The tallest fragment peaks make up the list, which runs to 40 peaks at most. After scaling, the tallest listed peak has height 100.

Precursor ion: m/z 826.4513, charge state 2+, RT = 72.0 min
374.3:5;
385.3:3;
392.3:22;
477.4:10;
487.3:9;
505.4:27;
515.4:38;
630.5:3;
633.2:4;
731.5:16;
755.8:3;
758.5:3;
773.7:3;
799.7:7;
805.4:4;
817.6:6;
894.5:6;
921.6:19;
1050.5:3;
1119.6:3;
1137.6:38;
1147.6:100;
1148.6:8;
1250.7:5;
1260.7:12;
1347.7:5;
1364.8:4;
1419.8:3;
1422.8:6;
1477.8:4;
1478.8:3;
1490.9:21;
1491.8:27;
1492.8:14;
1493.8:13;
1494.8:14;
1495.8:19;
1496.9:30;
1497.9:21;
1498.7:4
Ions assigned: 385.3 is y3-NH3, 392.3 is b1, 477.4 is a2, 487.3 is b2-H2O, 505.4 is b2, 515.4 is y4, 630.5 is y5, 731.5 is b4, 758.5 is y6, 817.6 is parent-H2O^2+, 894.5 is b5, 921.6 is y7, 1050.5 is y8, 1119.6 is b7-H2O, 1137.6 is b7, 1147.6 is y9, 1148.6 is y9 13C, 1250.7 is b8, 1260.7 is y10, 1347.7 is b9-NH3, 1364.8 is b9, 1477.8 is b10, 1478.8 is b10 13C
Proposed peptide: [+304.2071]-SIPEYQDINLR (0.99)
Chemical formula: C67[13C]7H119N17[15N]2O23
Theoretical neutral mass: 1650.8902 Da
Bond coverage: 10 of 10
Taxon: Homo sapiens

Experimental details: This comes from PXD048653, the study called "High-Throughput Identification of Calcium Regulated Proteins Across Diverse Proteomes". Taxonomy: Homo sapiens. Experimental condition: strain: HEK293T; material: cell lysate, soluble fraction after heating; treatment: thermal gradient 42-62 °C (PISA); fraction: 2. Protease used: trypsin. Instrument = Orbitrap Eclipse; fragmentation = CID. Fragments were measured at unit resolution, so match them within 0.5 m/z.